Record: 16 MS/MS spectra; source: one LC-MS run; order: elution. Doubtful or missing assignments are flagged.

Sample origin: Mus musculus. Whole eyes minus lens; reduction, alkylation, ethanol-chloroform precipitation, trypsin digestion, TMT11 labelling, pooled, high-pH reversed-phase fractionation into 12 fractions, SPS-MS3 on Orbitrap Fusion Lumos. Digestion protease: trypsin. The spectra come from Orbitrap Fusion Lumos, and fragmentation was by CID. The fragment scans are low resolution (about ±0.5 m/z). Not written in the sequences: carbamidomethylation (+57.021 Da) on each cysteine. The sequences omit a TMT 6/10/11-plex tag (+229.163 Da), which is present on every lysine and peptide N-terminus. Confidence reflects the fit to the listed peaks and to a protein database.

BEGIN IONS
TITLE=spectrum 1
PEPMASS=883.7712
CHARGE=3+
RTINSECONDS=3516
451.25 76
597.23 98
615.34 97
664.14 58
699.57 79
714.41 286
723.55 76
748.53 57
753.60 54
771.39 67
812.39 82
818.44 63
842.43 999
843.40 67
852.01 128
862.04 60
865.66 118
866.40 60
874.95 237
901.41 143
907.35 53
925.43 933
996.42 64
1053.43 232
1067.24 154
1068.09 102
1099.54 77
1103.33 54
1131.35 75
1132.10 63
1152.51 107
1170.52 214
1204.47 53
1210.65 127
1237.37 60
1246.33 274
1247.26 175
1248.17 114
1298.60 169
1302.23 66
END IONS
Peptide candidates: {"PGSGSGGGDSSEREGPEETSLAK": "low"}
Interpreted peaks: 597.23 is b5-18, 615.34 is b5, 714.41 is y11-18(2+), 723.55 is y11(2+), 748.53 is y5, 874.95 is y14(2+), 901.41 is b9, 1204.47 is b12

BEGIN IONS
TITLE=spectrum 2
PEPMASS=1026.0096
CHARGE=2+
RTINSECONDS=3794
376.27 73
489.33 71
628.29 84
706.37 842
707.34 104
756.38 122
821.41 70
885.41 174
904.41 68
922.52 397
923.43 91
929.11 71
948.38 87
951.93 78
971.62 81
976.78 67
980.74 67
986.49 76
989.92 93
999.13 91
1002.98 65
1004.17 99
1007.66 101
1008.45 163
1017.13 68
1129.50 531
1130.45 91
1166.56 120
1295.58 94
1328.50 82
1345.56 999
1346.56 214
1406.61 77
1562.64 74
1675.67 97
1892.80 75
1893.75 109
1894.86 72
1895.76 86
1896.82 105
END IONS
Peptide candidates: {"GVNQQEEDTN(deam)GCLK": "very high"}
Calculated monoisotopic mass: 2050.0043 Da
Precursor mass error: +0.2 ppm
Bond coverage: 8 of 13
From protein: Alpha-2-macroglobulin-P (A2m, Q6GQT1)
Interpreted peaks: 376.27 is y1, 489.33 is y2, 628.29 is b4, 706.37 is y4, 707.34 is y4 isotope, 756.38 is b5, 821.41 is y5, 885.41 is b6, 904.41 is y6-18, 922.52 is y6, 923.43 is y6 isotope, 986.49 is a7, 1017.13 is p-18(2+), 1129.50 is b8, 1130.45 is b8 isotope, 1166.56 is y8, 1295.58 is y9, 1328.50 is b10-17, 1345.56 is b10, 1346.56 is b10 isotope, 1406.61 is y10-17, 1562.64 is b12, 1675.67 is b13

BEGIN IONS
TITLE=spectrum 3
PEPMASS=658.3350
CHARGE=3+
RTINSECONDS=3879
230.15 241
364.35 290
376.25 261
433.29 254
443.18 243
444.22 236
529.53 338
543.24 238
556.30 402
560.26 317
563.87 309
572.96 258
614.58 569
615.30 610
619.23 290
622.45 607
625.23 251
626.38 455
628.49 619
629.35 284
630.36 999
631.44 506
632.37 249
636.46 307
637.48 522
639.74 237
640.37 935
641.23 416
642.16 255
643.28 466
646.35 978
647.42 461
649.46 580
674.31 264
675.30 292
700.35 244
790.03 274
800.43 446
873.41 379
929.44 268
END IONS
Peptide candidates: {"IDGAASQGKSSCSVM(ox) as its M+1 isotope": "low", "ESTVPGAYSSEEMK": "very low"}
Interpreted peaks, assuming the first: 614.58 is y9(2+), 929.44 is b8

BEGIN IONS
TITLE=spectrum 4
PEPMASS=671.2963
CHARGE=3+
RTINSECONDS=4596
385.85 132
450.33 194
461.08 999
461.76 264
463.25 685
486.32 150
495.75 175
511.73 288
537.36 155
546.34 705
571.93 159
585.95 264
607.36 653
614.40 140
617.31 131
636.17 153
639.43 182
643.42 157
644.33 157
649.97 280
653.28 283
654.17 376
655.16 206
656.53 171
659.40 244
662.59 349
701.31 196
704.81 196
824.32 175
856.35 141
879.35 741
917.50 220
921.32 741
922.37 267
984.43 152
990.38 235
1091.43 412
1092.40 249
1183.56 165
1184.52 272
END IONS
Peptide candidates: {"DINECETPGICM(ox)N(deam)GR": "moderate"}
Interpreted peaks: 461.08 is y8(2+), 511.73 is y9(2+), 537.36 is b7-18(2+), 546.34 is b7(2+), 585.95 is b8-18(2+), 614.40 is b9-18(2+), 636.17 is y5-18, 654.17 is y5, 655.16 is y5 isotope, 656.53 is y11(2+), 701.31 is b4, 824.32 is y7, 921.32 is y8, 922.37 is y8 isotope, 990.38 is b6, 1091.43 is b7, 1092.40 is b7 isotope

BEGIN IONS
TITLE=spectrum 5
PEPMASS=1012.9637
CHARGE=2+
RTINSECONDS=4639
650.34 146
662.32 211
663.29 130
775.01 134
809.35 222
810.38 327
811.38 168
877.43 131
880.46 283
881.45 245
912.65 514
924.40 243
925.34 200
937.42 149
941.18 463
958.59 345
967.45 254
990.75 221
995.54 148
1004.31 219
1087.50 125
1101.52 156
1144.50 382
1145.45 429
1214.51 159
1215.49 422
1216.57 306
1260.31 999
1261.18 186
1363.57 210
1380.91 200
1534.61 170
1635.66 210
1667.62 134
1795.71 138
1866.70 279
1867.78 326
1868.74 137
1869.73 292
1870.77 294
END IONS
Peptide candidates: {"CTGNFAGYNCGGCK as its M+1 isotope": "very high"}
Calculated monoisotopic mass: 2022.9116 Da
Bond coverage: 7 of 13
From protein: L-dopachrome tautomerase (Dct, P29812)
Interpreted peaks: 650.34 is y4, 662.32 is b4, 809.35 is b5, 810.38 is y5, 811.38 is y5 isotope, 880.46 is b6, 924.40 is y6, 937.42 is b7, 1087.50 is y7, 1144.50 is y8, 1214.51 is b9, 1215.49 is y9, 1216.57 is y9 isotope

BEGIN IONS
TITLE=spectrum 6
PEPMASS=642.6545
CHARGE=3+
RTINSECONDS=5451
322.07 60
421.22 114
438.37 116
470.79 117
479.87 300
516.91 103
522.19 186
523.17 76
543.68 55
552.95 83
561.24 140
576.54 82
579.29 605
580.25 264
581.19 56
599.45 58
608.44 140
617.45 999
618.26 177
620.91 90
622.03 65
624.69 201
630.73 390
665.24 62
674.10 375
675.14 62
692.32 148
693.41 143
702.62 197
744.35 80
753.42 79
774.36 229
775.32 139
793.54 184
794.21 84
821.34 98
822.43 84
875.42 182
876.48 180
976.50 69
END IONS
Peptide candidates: {"DGDGSITTQELGTVM(ox)R as its M+1 isotope": "very high"}
Calculated monoisotopic mass: 1923.9411 Da
Bond coverage: 9 of 15
From protein: Calmodulin-like protein 3 (Calml3, Q9D6P8)
Interpreted peaks: 322.07 is y2, 421.22 is y3, 438.37 is b7(2+), 479.87 is b8-18(2+), 516.91 is y9-18(2+), 522.19 is y4, 523.17 is y4 isotope, 543.68 is b9-18(2+), 552.95 is b9(2+), 561.24 is y5-18, 576.54 is y10(2+), 579.29 is y5, 580.25 is y5 isotope, 608.44 is b10-18(2+), 617.45 is b10(2+), 674.10 is b11(2+), 692.32 is y6, 702.62 is b12(2+), 774.36 is b6, 775.32 is b6 isotope, 793.54 is b14-18(2+), 821.34 is y7, 875.42 is b7, 976.50 is b8

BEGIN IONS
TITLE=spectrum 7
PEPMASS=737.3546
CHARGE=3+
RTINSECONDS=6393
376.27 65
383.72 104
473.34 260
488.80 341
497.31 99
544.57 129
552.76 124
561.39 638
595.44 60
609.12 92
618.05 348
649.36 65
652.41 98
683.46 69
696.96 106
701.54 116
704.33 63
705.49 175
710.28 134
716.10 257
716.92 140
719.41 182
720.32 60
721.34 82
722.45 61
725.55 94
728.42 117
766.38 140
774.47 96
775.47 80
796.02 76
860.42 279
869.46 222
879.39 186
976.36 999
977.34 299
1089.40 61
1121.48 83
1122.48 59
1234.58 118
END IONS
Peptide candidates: {"FNQM(ox)LNQIPN(deam)DYHSSR": "moderate"}
Interpreted peaks: 383.72 is b4(2+), 488.80 is y8(2+), 497.31 is b6(2+), 561.39 is b7(2+), 609.12 is y10(2+) or b8-18(2+), 618.05 is b8(2+), 649.36 is y5, 766.38 is b4, 860.42 is y14(2+), 879.39 is b5 or y7, 976.36 is y8, 977.34 is y8 isotope, 1089.40 is y9, 1121.48 is b7, 1122.48 is b7 isotope, 1234.58 is b8

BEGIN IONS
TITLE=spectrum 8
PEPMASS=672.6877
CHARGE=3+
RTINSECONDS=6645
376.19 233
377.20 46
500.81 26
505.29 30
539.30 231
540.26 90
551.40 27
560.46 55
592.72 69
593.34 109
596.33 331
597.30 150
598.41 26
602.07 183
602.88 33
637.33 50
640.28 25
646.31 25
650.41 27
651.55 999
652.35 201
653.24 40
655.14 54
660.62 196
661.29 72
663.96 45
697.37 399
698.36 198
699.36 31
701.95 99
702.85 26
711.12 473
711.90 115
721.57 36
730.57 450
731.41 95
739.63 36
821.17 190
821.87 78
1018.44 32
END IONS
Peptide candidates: {"QN(deam)GQCSLTTVTGYK": "moderate", "Q(deam)NGQCSLTTVTGYK": "very low"}
Interpreted peaks, assuming the first: 376.19 is y1, 377.20 is y1 isotope, 500.81 is b7-18(2+), 539.30 is y2, 540.26 is y2 isotope, 551.40 is b8-18(2+), 560.46 is b8(2+), 596.33 is y3, 597.30 is y3 isotope, 602.07 is b9-18(2+), 640.28 is b4-18, 651.55 is b10-18(2+), 660.62 is b10(2+), 697.37 is y4, 698.36 is y4 isotope, 701.95 is b11-18(2+), 711.12 is b11(2+), 730.57 is b12-18(2+), 821.17 is b13(2+) or y13-18(2+), 1018.44 is b7

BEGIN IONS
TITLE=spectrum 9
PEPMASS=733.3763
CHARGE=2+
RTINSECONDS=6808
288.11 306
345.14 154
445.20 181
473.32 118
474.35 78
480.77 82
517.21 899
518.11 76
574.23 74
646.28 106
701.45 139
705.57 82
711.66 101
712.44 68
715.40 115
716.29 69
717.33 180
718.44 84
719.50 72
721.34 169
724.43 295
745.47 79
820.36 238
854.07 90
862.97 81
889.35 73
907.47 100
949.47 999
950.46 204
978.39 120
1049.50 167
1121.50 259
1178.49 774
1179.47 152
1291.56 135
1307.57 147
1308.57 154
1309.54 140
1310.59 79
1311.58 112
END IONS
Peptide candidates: {"DGN(deam)GFVSAAELR": "very high"}
Calculated monoisotopic mass: 1464.7412 Da
Precursor mass error: -2.1 ppm
Bond coverage: 10 of 11
From protein: Calmodulin-like protein 3 (Calml3, Q9D6P8)
Interpreted peaks: 288.11 is y2, 345.14 is b1, 517.21 is b3, 518.11 is b3 isotope, 574.23 is b4, 646.28 is y6, 721.34 is b5, 724.43 is p-18(2+), 745.47 is y7, 820.36 is b6, 889.35 is b7-18, 907.47 is b7, 949.47 is y9, 950.46 is y9 isotope, 978.39 is b8, 1049.50 is b9, 1121.50 is y11, 1178.49 is b10, 1179.47 is b10 isotope, 1291.56 is b11

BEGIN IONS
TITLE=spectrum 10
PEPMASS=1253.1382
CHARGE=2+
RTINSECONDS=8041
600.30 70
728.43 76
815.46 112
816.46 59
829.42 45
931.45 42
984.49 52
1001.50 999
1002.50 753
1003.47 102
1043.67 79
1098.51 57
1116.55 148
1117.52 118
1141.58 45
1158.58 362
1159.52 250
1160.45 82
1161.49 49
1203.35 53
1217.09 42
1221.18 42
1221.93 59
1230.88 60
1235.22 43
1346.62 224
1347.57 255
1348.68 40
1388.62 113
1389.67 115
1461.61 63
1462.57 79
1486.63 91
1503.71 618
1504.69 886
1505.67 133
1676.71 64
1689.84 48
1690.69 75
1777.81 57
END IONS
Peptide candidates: {"LQEQTTLDTEDGEGLQQTLR as its M+1 isotope": "high"}
Calculated monoisotopic mass: 2503.2605 Da
Bond coverage: 8 of 19
From protein: Rootletin (Crocc, Q8CJ40)
Interpreted peaks: 600.30 is b3, 728.43 is b4, 815.46 is y7, 816.46 is y7 isotope, 829.42 is b5, 984.49 is y9-17, 1001.50 is y9, 1002.50 is y9 isotope, 1043.67 is b7, 1098.51 is y10-18, 1116.55 is y10, 1117.52 is y10 isotope, 1141.58 is b8-17, 1158.58 is b8, 1159.52 is b8 isotope, 1346.62 is y12, 1388.62 is b10, 1389.67 is b10 isotope, 1461.61 is y13, 1486.63 is b11-17, 1503.71 is b11, 1689.84 is b13

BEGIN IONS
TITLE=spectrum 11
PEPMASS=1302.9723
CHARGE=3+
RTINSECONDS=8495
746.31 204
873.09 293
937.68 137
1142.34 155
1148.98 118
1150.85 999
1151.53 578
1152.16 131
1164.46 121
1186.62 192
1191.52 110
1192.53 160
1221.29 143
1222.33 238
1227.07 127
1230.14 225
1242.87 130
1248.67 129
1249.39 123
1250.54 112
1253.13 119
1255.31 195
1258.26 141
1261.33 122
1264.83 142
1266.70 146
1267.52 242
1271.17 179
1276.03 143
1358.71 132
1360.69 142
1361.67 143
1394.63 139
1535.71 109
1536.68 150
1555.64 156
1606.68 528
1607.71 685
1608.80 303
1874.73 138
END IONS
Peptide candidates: {"DYVQSQLQGSEAAPETVEPSEAPVM(ox)AAEPTGDK as its M+1 isotope": "moderate"}
Interpreted peaks: 746.31 is y5, 873.09 is y15(2+), 937.68 is y16(2+), 1150.85 is y20(2+), 1164.46 is y9, 1191.52 is b8, 1248.67 is b9, 1360.69 is y11, 1361.67 is y11 isotope, 1535.71 is b12, 1606.68 is b13

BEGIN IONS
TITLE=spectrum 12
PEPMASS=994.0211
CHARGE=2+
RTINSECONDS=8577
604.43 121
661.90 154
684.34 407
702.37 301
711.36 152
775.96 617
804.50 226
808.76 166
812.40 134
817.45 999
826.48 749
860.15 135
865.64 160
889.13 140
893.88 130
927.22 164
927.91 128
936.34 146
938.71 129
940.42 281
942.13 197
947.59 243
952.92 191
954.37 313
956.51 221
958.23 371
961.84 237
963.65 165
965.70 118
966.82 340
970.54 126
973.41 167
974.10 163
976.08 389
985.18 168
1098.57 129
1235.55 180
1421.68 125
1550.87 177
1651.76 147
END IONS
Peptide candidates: {"ILLDQGQTHSVETPYG": "very high"}
Calculated monoisotopic mass: 1986.0261 Da
Precursor mass error: +0.8 ppm
Bond coverage: 9 of 15
Interpreted peaks: 661.90 is b10(2+), 684.34 is b4, 711.36 is b11(2+), 775.96 is b12(2+), 812.40 is b5, 826.48 is b13(2+), 889.13 is y8, 956.51 is b15(2+), 985.18 is p-18(2+), 1098.57 is b8, 1235.55 is b9, 1421.68 is b11, 1550.87 is b12, 1651.76 is b13

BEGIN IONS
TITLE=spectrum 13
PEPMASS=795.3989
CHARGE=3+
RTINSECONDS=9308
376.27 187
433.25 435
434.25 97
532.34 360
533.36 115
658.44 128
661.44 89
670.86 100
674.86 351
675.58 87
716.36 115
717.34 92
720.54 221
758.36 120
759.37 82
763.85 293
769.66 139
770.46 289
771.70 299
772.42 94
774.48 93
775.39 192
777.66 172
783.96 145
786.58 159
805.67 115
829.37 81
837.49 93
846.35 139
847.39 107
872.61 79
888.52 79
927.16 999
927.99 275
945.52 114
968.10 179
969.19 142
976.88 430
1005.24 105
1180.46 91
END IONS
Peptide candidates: {"NSADVGDYECVVANEVGK": "very high"}
Calculated monoisotopic mass: 2383.1731 Da
Precursor mass error: +0.7 ppm
Bond coverage: 11 of 17
From protein: Titin (Ttn, A2ASS6)
Interpreted peaks: 376.27 is y1, 433.25 is y2, 434.25 is y2 isotope, 532.34 is y3, 533.36 is y3 isotope, 658.44 is y10-18(2+), 661.44 is y4, 670.86 is b10(2+), 716.36 is b5, 720.54 is b11(2+), 758.36 is y5-17, 775.39 is y5, 846.35 is y6, 888.52 is b7, 927.16 is b15(2+), 945.52 is y7, 976.88 is b16(2+), 1005.24 is b17(2+), 1180.46 is b9

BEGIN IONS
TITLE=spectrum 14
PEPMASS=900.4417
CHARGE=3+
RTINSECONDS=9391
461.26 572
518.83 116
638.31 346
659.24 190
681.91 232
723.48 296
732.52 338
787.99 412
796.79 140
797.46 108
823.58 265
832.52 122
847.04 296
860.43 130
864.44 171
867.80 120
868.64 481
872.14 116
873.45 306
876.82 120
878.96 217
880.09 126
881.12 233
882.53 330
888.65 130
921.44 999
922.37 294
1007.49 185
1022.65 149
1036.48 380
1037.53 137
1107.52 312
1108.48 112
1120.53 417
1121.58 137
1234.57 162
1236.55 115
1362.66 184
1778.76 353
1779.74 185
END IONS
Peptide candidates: {"EELN(deam)GSFLNQTEADPSVDM(ox)K": "high"}
Calculated monoisotopic mass: 2698.3049 Da
Precursor mass error: -0.6 ppm
Bond coverage: 10 of 19
From protein: Serine/arginine repetitive matrix protein 2 (Srrm2, Q8BTI8)
Interpreted peaks: 461.26 is y6(2+), 518.83 is y7(2+), 638.31 is y3, 681.91 is b10(2+), 723.48 is b11-18(2+), 732.52 is b11(2+), 787.99 is b12-18(2+), 796.79 is b12(2+), 823.58 is b13-18(2+), 832.52 is b13(2+), 847.04 is y13(2+), 860.43 is b6, 881.12 is b14-18(2+), 921.44 is y6, 922.37 is y6 isotope, 1007.49 is b7, 1022.65 is b17-18(2+), 1036.48 is y7, 1037.53 is y7 isotope, 1107.52 is y8, 1108.48 is y8 isotope, 1120.53 is b8, 1121.58 is b8 isotope, 1234.57 is b9, 1236.55 is y9, 1362.66 is b10, 1778.76 is b14, 1779.74 is b14 isotope

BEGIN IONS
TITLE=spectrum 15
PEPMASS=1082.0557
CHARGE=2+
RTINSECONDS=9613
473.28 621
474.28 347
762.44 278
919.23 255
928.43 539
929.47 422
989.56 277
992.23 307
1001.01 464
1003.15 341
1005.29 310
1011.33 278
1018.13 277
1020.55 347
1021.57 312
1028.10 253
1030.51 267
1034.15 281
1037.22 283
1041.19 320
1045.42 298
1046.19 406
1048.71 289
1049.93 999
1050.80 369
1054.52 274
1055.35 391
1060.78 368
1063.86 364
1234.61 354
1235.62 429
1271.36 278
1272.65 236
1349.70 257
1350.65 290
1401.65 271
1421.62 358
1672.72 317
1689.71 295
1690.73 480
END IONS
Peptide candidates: {"LMHMADTIEEGTMPK as its M+1 isotope": "very high"}
Calculated monoisotopic mass: 2161.0987 Da
Bond coverage: 5 of 14
From protein: Guanine nucleotide-binding protein G(t) subunit alpha-1 (Gnat1, P20612)
Interpreted peaks: 473.28 is y2, 762.44 is y5, 928.43 is b6, 1011.33 is b7-18, 1020.55 is y7, 1234.61 is y9, 1349.70 is y10, 1689.71 is b13

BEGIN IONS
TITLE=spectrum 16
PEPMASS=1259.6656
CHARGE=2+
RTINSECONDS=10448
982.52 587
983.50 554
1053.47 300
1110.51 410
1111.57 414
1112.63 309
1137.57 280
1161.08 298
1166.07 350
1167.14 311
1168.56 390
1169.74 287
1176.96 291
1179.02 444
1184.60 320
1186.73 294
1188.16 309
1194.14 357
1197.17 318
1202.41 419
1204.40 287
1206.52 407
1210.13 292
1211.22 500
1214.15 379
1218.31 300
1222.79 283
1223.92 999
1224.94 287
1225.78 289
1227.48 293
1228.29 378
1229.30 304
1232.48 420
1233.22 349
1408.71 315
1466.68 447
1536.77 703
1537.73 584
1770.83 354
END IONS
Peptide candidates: {"SFTLASSEN(deam)QLGAPISGEGLPGR": "low", "SFTLASSENQ(deam)LGAPISGEGLPGR": "very low", "SFTLASSENQLGAPISGEGLPGR as its M+1 isotope": "very low"}
Interpreted peaks, assuming the first: 982.52 is y10, 1053.47 is y11, 1110.51 is y12, 1223.92 is y13, 1224.94 is y13 isotope, 1408.71 is b11, 1466.68 is y15, 1536.77 is b13, 1537.73 is b13 isotope